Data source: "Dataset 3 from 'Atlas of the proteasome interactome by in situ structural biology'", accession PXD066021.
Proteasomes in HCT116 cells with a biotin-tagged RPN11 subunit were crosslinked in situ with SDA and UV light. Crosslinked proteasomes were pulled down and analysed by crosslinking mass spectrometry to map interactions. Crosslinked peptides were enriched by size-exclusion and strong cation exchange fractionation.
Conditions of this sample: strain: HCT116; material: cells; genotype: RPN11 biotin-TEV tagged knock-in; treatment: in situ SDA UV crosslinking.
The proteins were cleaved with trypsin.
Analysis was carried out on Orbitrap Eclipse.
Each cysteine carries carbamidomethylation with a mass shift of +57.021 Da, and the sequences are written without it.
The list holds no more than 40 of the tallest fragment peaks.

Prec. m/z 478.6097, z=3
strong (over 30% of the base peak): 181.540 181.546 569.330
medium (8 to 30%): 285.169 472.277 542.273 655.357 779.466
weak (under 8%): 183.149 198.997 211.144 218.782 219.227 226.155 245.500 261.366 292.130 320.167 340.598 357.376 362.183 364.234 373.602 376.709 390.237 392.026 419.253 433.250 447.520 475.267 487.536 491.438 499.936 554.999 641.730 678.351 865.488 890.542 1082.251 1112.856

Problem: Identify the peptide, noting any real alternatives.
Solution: YQIHIPLPPKID
Match probability: 99%

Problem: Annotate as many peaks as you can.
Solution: y5(2+) at 285.169; b2 at 292.130; int. IHI at 364.234; b6(2+) at 376.709; y7(2+) at 390.237; b7(2+) at 433.250; y4 at 472.277; b4 at 542.273; y5 at 569.330; b5 at 655.357; y7 at 779.466; b7 at 865.488

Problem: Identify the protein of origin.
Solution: 26S proteasome regulatory subunit 7 (PSMC2, P35998), residues 147 to 158.

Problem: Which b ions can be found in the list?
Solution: b2, b4, b5, b6 and b7.